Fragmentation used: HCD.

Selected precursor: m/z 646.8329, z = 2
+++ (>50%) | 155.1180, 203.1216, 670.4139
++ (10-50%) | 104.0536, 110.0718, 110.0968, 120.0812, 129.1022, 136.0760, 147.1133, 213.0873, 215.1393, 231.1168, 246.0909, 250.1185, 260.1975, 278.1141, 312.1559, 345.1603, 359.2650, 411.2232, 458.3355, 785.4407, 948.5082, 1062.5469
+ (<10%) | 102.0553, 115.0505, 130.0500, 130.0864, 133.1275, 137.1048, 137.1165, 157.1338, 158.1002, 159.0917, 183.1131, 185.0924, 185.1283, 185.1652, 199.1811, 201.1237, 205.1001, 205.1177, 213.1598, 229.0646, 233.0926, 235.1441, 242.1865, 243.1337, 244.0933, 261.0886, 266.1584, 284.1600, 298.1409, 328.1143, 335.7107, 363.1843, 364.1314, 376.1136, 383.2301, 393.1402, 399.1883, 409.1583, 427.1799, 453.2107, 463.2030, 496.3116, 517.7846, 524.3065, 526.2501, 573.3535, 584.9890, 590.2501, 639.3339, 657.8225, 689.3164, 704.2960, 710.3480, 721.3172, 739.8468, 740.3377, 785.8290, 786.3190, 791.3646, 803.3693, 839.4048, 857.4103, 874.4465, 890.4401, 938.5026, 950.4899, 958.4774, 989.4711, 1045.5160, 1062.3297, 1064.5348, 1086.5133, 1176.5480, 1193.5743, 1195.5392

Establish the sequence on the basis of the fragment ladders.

Precursor (2+) at m/z 646.8329: neutral mass 1291.651 Da.

y ladder as read from the C-terminus, with water plus a proton (19.018) as the base:
y1 147.1133: +128.0955 = K
y2 260.1975: +113.0842 = L/I
y3 359.2650: +99.0675 = V
y4 458.3355: +99.0705 = V
y5 573.3535: +115.0180 = D
y6 670.4139: +97.0604 = P
y7 785.4407: +115.0268 = D
y8 948.5082: +163.0675 = Y
y9 1062.5469: +114.0387 = N
y10 1193.5743: +131.0274 = M
Spacing between the final y ion and MH+: 99.08 = V

b fragments, read from the N-terminus, starting with one proton (1.007):
b2 231.1168: +230.1095 = a gap (could be E + T, or M + V, in either order)
b3 345.1603: +114.0435 = N

The peptide assignment is VMNYDPDVVLK, for which the calculated mass is 1291.648 Da. The mass differences alone cannot distinguish L from I.

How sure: secure
What each peak is: imm. M 104.0536; y1-H2O 129.1022; y1-NH3 130.0864; imm. Y 136.0760; y1 147.1133; int DP-CO 185.0924; int VL-CO 185.1652; a2 203.1216; int DP 213.0873; int VL 213.1598; b2 231.1168; y2-H2O 242.1865; int MN 246.0909; int NY-CO 250.1185; y2 260.1975; int NY 278.1141; int PDV 312.1559; int DPD 328.1143; y6++ 335.7107; b3 345.1603; y3 359.2650; int NYD 393.1402; int PDVV 411.2232; int DPDV 427.1799; y4 458.3355; int PDVVL 524.3065; y5 573.3535; y6 670.4139; y7 785.4407; y8 948.5082; y9-NH3 1045.5160; y9 1062.5469; y10-NH3 1176.5480; y10 1193.5743